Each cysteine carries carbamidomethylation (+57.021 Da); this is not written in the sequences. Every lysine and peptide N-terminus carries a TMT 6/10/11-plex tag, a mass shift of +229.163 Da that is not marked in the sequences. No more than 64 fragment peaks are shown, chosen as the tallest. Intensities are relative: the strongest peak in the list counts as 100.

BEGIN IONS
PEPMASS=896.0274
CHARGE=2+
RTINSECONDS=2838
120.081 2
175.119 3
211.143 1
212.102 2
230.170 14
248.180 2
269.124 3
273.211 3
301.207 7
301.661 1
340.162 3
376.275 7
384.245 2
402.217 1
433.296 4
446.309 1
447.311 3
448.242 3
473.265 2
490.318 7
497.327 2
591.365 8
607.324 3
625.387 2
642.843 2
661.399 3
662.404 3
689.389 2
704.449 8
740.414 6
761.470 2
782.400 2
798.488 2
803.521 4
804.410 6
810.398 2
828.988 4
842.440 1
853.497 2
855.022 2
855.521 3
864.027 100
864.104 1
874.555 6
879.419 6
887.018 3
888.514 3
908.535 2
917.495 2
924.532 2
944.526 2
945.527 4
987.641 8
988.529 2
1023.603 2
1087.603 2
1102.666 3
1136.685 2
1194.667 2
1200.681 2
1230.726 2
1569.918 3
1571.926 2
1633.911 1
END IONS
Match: AM[+15.9949]LQDIAVLTGGK [almost certain]
Chemical formula: C73[13C]8H141N17[15N]2O23S; Monoisotopic mass: 1790.0378 Da; Bonds covered: 12 of 12; From protein: Chaperonin GroEL (groL, A0A6P1ZMB9); Organism: Oceanidesulfovibrio marinus; Precursor neutral mass: 1790.040 Da; Residues the ladder does not order: none
Labelled peaks: 864.027 [p-CH4SO 2+], 230.170 [intact tag], 704.449 [y5], 591.365 [y4], 987.641 [y8], 376.275 [y1], 301.207 [b1], 490.318 [y3], 740.414 [b5-CH4SO], 804.410 [b5], 874.555 [y7], 803.521 [y6], 433.296 [y2], 1102.666 [y9], 448.242 [b2], 887.018 [p-H2O 2+], 273.211 [a1], 924.532 [b7-CH4SO], 1023.603 [b8-CH4SO], 1087.603 [b8], 625.387 [b4-CH4SO], 917.495 [b6], 988.529 [b7], 853.497 [b6-CH4SO], 497.327 [b3-CH4SO], 1230.726 [y10], 384.245 [b2-CH4SO], 689.389 [b4], 1136.685 [b9-CH4SO], 1200.681 [b9]

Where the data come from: Organism(s): Oceanidesulfovibrio marinus. Digestion: trypsin. Acquisition: HCD on Q Exactive Plus.